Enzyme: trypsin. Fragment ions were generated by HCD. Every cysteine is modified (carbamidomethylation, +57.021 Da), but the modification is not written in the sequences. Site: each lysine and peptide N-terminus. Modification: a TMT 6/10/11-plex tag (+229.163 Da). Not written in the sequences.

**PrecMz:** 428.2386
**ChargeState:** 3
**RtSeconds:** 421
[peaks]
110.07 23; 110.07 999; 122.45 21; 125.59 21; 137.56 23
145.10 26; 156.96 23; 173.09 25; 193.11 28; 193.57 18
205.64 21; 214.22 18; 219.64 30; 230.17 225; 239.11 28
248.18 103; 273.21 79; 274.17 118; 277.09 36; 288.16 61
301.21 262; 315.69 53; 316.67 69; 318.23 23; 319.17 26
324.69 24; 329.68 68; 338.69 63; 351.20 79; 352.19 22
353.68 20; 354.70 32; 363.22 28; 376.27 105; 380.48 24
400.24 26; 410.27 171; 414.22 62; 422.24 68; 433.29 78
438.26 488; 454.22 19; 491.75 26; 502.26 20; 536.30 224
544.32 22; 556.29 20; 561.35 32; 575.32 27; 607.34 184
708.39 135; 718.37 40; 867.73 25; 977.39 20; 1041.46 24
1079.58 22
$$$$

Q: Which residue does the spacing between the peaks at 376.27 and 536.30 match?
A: The peaks are 160.03 apart, matching cysteine (C) with carbamidomethylation with residue mass 160.03.

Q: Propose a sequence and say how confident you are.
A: AHHTACK
Certainty: 99%
Competing matches: none

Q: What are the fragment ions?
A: 376.27 y(1), 536.30 y(2), 607.34 y(3), 708.39 y(4), 354.70 y(4)^2, 491.75 y(6)^2, 301.21 b(1), 438.26 b(2), 219.64 b(2)^2, 575.32 b(3), 288.16 b(3)^2, 338.69 b(4)^2, 454.22 b(6)^2, 414.22 y(5)-18^2, 329.68 b(4)-18^2, 273.21 a(1), 410.27 a(2), 422.24 precursor-18^3, 145.10 internal-TA-28, 173.09 internal-TA, 239.11 internal-HT, 110.07 immonium H, 230.17 tag ion

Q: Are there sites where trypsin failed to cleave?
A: Zero.

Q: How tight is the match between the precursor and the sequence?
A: The m/z calculates to 428.2412, so the error is -6.1 ppm.